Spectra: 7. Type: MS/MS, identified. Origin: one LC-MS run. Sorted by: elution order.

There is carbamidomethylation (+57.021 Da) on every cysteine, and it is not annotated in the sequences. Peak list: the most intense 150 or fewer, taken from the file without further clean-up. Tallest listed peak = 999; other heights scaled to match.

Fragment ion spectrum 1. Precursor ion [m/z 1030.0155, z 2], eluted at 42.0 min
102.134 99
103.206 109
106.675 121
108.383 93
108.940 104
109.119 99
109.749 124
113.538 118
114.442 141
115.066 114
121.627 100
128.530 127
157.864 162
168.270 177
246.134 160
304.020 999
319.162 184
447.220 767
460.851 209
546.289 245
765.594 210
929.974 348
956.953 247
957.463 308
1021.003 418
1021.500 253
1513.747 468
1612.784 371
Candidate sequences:
  AESTKRPALAGAACEVGAGDK [good]
Matched peaks: [(447.220, "y5"), (1513.747, "b15"), (1021.003, "precursor-H2O 2+"), (929.974, "y19 2+"), (957.463, "b20 2+ M+1"), (1021.500, "precursor-H2O 2+ M+1"), (956.953, "b20 2+"), (546.289, "y6"), (319.162, "y3")]

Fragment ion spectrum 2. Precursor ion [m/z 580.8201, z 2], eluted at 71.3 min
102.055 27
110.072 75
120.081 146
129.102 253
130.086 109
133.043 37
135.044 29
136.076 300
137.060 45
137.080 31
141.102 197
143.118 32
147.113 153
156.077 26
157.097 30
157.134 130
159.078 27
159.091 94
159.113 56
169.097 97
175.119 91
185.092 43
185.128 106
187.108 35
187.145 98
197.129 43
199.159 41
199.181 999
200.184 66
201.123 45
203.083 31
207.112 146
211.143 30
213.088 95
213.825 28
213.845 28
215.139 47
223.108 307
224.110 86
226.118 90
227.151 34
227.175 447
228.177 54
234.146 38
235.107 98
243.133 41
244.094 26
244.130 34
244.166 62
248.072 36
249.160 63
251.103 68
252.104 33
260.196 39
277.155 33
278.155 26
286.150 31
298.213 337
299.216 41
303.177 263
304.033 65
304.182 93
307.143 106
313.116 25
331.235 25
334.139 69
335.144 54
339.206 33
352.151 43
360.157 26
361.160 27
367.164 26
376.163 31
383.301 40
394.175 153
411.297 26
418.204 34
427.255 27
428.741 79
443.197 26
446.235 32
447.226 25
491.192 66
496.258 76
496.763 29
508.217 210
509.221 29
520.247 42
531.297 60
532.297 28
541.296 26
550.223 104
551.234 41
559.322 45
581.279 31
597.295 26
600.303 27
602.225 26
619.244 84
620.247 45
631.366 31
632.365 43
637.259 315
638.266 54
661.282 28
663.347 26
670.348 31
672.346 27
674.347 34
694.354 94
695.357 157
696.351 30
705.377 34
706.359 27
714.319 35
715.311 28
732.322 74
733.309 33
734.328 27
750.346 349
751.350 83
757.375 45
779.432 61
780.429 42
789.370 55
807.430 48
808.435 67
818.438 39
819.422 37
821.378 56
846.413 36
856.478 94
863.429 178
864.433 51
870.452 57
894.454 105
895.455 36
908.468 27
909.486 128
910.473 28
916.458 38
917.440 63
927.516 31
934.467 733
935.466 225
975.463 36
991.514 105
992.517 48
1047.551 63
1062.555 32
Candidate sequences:
  IIALIENSCK [firm]
Matched peaks: [(199.181, "a2"), (934.467, "y8"), (227.175, "b2"), (750.346, "y6"), (298.213, "b3"), (637.259, "y5"), (129.102, "y1-H2O"), (935.466, "y8 M+1"), (508.217, "y4"), (863.429, "y7"), (394.175, "y3"), (147.113, "y1"), (157.134, "int IA-CO"), (130.086, "y1-NH3"), (307.143, "y2"), (185.128, "int IA"), (619.244, "y5-H2O"), (751.350, "y6 M+1"), (200.184, "a2 M+1"), (491.192, "y4-NH3"), (1047.551, "y9"), (917.440, "y8-NH3"), (228.177, "b2 M+1"), (638.266, "y5 M+1"), (864.433, "y7 M+1"), (215.139, "int IE-CO"), (620.247, "y5-H2O M+1"), (243.133, "int IE"), (299.216, "b3 M+1"), (383.301, "a4"), (916.458, "y8-H2O"), (133.043, "immonium C(cam)"), (248.072, "int SC"), (376.163, "y3-H2O"), (509.221, "y4 M+1"), (102.055, "immonium E"), (427.255, "int ALIE"), (244.094, "int EN"), (367.164, "y6-NH3 2+"), (411.297, "b4")]

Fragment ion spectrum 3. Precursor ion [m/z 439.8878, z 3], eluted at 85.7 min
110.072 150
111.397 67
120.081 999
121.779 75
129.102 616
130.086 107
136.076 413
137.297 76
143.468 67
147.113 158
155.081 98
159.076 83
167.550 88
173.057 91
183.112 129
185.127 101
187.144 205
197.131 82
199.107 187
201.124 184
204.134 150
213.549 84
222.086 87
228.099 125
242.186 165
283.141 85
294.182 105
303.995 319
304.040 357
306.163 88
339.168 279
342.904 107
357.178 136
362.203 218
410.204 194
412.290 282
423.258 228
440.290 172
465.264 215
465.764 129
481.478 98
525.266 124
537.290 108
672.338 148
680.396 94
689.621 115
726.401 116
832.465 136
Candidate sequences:
  EVQAFAFYGSAK [good]
Matched peaks: [(120.081, "immonium F"), (129.102, "y1-H2O"), (136.076, "immonium Y"), (339.168, "b3-H2O"), (362.203, "y4"), (410.204, "b4-H2O"), (201.124, "a2"), (147.113, "y1"), (672.338, "y6"), (357.178, "b3"), (525.266, "y5"), (130.086, "y1-NH3")]

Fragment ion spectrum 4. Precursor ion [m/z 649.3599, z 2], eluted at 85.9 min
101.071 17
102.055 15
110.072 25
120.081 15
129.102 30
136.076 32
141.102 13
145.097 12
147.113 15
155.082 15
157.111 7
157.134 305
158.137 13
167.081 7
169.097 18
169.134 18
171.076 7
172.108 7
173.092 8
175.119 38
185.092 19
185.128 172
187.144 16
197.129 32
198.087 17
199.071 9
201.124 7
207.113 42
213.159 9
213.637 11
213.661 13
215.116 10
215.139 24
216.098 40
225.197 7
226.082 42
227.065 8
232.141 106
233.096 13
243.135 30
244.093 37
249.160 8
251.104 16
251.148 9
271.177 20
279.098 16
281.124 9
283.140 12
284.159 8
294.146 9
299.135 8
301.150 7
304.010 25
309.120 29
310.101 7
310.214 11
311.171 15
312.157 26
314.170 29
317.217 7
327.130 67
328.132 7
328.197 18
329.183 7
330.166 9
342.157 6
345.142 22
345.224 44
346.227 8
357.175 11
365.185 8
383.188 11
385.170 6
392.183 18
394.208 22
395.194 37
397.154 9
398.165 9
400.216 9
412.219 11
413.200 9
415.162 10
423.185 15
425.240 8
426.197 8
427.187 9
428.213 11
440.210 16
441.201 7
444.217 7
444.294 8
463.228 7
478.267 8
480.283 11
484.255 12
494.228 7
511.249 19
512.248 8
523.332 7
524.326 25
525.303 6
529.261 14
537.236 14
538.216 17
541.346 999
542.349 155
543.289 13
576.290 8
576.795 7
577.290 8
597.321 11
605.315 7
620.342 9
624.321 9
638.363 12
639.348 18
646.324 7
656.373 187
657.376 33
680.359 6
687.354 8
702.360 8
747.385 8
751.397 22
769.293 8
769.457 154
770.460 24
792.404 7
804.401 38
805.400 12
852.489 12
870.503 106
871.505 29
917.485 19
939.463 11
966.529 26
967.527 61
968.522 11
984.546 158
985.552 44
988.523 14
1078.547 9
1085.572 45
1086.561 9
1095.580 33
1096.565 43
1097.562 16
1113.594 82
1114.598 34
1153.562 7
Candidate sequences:
  ALENTLDPVIGR [firm]
Matched peaks: [(541.346, "y5"), (157.134, "a2"), (656.373, "y6"), (185.128, "b2"), (984.546, "y9"), (542.349, "y5 M+1"), (769.457, "y7"), (870.503, "y8"), (232.141, "y2"), (1113.594, "y10"), (327.130, "int ENT-H2O"), (967.527, "y9-NH3"), (345.224, "y3"), (985.552, "y9 M+1"), (1096.565, "y10-NH3"), (226.082, "int EN-H2O"), (216.098, "int NT"), (175.119, "y1"), (244.093, "int EN"), (1114.598, "y10 M+1"), (1095.580, "y10-H2O"), (657.376, "y6 M+1"), (197.129, "int PV"), (243.135, "int LE"), (871.505, "y8 M+1"), (314.170, "b3"), (312.157, "int DPV"), (966.529, "y9-H2O"), (770.460, "y7 M+1"), (215.139, "int TL"), (345.142, "int ENT"), (511.249, "b5-H2O"), (169.134, "int PV-CO"), (328.197, "y3-NH3"), (639.348, "y6-NH3"), (198.087, "int NT-H2O"), (187.144, "int TL-CO"), (1097.562, "y10-NH3 M+1"), (102.055, "immonium E"), (311.171, "int NTL-H2O"), (529.261, "b5"), (158.137, "a2 M+1"), (852.489, "y8-H2O"), (638.363, "y6-H2O"), (357.175, "int LEN"), (968.522, "y9-NH3 M+1"), (428.213, "b4"), (310.214, "int PVI"), (215.116, "y2-NH3"), (213.159, "int VI"), (330.166, "int TLD"), (425.240, "int LDPV"), (444.294, "y4"), (512.248, "b5-H2O M+1"), (346.227, "y3 M+1"), (328.132, "int ENT-H2O M+1"), (329.183, "int NTL")]
Further peaks fit a co-eluting peptide: ATQVDYLAPAIGTSHGAFK/3 at m/z 649.67, with y1 147.113, b2 173.092, b3 301.150, b4 400.216, y8 804.401, y9 917.485, y10 988.523, y11 1085.572

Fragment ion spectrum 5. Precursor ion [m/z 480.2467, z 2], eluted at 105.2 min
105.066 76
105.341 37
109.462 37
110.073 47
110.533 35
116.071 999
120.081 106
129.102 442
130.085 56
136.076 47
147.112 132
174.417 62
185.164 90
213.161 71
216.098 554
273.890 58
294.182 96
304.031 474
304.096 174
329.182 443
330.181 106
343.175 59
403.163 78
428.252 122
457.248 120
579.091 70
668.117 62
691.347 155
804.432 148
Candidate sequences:
  SQLVMGDLP [firm]
Matched peaks: [(116.071, "y1"), (216.098, "b2"), (329.182, "b3"), (304.096, "int MGD"), (428.252, "b4"), (185.164, "int LV-CO"), (403.163, "int VMGD"), (213.161, "int LV")]

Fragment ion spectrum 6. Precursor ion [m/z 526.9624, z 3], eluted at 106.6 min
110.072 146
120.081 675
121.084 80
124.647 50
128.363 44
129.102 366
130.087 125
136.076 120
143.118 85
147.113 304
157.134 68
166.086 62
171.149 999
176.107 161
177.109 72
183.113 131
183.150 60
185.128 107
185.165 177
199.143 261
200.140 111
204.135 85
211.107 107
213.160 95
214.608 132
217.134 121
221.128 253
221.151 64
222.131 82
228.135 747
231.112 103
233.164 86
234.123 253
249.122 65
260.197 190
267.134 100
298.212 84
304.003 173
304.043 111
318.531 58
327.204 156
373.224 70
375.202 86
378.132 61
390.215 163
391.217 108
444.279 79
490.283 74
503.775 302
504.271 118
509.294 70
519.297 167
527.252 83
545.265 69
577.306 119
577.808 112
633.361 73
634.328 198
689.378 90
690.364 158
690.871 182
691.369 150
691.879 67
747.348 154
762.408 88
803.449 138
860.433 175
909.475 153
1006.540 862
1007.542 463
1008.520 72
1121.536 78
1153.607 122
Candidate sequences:
  VVLNFPFKDCVLK [firm]
Matched peaks: [(171.149, "a2"), (1006.540, "y8"), (228.135, "int LN"), (120.081, "immonium F"), (1007.542, "y8 M+1"), (129.102, "y1-H2O"), (147.113, "y1"), (503.775, "y8 2+"), (199.143, "b2"), (634.328, "y5"), (260.197, "y2"), (690.871, "y11 2+"), (185.165, "int VL-CO"), (519.297, "y4"), (327.204, "int VLN"), (747.348, "int PFKDCV"), (909.475, "y7"), (691.369, "y11 2+ M+1"), (130.087, "y1-NH3"), (1153.607, "y9"), (577.306, "y9 2+"), (577.808, "y9 2+ M+1"), (200.140, "int LN-CO"), (213.160, "int VL"), (762.408, "y6"), (375.202, "int LNF"), (121.084, "immonium F M+1"), (373.224, "int PFK")]

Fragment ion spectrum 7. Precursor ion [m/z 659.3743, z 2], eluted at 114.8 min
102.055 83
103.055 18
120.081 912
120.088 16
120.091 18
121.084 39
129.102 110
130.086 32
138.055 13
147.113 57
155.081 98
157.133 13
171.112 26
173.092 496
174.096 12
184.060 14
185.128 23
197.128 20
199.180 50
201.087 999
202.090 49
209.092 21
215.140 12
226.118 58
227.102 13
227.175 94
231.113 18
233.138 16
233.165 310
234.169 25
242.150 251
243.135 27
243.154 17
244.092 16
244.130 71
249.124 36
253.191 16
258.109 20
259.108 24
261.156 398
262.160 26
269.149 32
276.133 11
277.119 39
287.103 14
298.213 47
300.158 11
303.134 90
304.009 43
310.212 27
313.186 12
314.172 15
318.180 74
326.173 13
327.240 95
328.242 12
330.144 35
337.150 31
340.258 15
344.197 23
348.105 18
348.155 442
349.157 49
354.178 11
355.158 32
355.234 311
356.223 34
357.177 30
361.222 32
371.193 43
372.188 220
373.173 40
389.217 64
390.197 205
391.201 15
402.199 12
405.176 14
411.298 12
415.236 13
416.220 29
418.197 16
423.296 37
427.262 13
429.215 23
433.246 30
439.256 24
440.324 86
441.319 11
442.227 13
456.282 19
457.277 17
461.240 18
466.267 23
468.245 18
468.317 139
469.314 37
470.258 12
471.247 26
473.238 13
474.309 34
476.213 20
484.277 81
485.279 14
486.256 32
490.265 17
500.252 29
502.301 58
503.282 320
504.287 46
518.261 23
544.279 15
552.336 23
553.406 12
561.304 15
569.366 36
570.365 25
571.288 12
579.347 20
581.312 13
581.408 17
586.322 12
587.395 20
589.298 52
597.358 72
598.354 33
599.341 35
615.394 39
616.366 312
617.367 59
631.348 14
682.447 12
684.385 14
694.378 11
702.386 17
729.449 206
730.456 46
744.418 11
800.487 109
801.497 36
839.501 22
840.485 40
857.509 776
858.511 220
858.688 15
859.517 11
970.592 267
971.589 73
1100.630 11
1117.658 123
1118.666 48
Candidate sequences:
  AEFLGAILLENK [firm]
Matched peaks: [(201.087, "b2"), (120.081, "immonium F"), (857.509, "y8"), (173.092, "a2"), (348.155, "b3"), (261.156, "y2"), (503.282, "y4"), (616.366, "y5"), (355.234, "int LGAI"), (970.592, "y9"), (242.150, "int LGA"), (372.188, "y3-H2O"), (858.511, "y8 M+1"), (729.449, "y6"), (390.197, "y3"), (1117.658, "y10"), (129.102, "y1-H2O"), (800.487, "y7"), (227.175, "int IL"), (102.055, "immonium E"), (318.180, "int FLG"), (971.589, "y9 M+1"), (244.130, "y2-NH3"), (389.217, "int FLGA"), (617.367, "y5 M+1"), (147.113, "y1"), (589.298, "b6"), (199.180, "int IL-CO"), (349.157, "b3 M+1"), (202.090, "b2 M+1"), (1118.666, "y10 M+1"), (298.213, "int AIL"), (504.287, "y4 M+1"), (730.456, "y6 M+1"), (373.173, "y3-NH3"), (840.485, "y8-NH3"), (121.084, "immonium F M+1"), (277.119, "int EF"), (249.124, "int EF-CO"), (801.497, "y7 M+1"), (599.341, "y5-NH3"), (330.144, "b3-H2O"), (356.223, "y6-H2O 2+"), (486.256, "y4-NH3"), (130.086, "y1-NH3"), (357.177, "int LEN"), (433.246, "a4"), (500.252, "b5-H2O"), (243.135, "int LE"), (262.160, "y2 M+1"), (171.112, "int LG"), (259.108, "int EF-H2O"), (185.128, "int AI"), (518.261, "b5"), (839.501, "y8-H2O"), (461.240, "b4"), (490.265, "a5"), (243.154, "int LGA M+1"), (702.386, "b7"), (244.092, "int EN"), (391.201, "y3 M+1"), (561.304, "a6"), (340.258, "int ILL"), (157.133, "int AI-CO"), (571.288, "b6-H2O"), (470.258, "int LLEN"), (174.096, "a2 M+1"), (215.140, "int LE-CO"), (411.298, "int AILL"), (859.517, "y8 M+2"), (1100.630, "y10-NH3")]

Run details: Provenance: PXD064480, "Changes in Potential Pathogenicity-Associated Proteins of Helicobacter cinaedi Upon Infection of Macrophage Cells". The sample analysed here came from Helicobacter cinaedi CCUG 18818 = ATCC BAA-847. The sample: strain: ATCC BAA-847. Proteins were proteolysed with trypsin. Spectrometer: Q Exactive HF.